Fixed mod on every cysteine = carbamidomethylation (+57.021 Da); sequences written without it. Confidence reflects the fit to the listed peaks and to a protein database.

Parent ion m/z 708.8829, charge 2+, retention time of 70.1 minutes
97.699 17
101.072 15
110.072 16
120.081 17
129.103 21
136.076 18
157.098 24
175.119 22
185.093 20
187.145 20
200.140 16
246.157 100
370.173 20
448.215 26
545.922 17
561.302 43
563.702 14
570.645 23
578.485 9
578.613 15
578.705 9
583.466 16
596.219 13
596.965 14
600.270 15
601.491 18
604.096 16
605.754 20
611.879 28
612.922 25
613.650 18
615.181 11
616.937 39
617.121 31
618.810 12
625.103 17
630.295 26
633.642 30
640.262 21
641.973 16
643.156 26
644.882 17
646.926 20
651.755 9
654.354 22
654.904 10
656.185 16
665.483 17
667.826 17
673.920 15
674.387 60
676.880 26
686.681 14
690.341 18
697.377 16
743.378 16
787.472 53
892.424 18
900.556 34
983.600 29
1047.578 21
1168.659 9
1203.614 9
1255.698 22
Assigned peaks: y1 175.119; y2 246.157; y4 448.215; y5 561.302; y6 674.387; y7 787.472; y8 900.556; b2 185.093; b4 370.173; b6 630.295; b7 743.378; y12-CH4SO 1255.698; a2 157.098; precursor-CH4SO^2+ 676.880; imm Q 101.072
Candidates:
1. PSGQM[Oxidation]LLLLSDAR, 0.99
PTMs: oxidation on M5
Chemical formula: C60H105N17O20S
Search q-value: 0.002
Protein: Plectin (Plec, Q9QXS1)
Location: 4013-4025
Measured neutral mass: 1415.751 Da

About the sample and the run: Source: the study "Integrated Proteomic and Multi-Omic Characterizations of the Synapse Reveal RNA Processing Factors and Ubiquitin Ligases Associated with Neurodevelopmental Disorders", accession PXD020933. Organisms in this study: Homo sapiens and Mus musculus. The study maps the composition of the excitatory synapse by proteomics of postsynaptic density (PSD) preparations from human iPSC-derived induced neurons and third-trimester fetal human cortex. It also maps the interactors of the neurodevelopmental disorder proteins CUL3 and DDX3X by immunoprecipitation from adult mouse cortex, with IgG as control. Sample details: material: cortex; genotype: wild type; treatment: immunoprecipitation with anti-CUL3; time: adult; extract: immunoprecipitate. The protein sample was treated with trypsin for digestion. MS2 spectra: HCD, acquired on Q Exactive.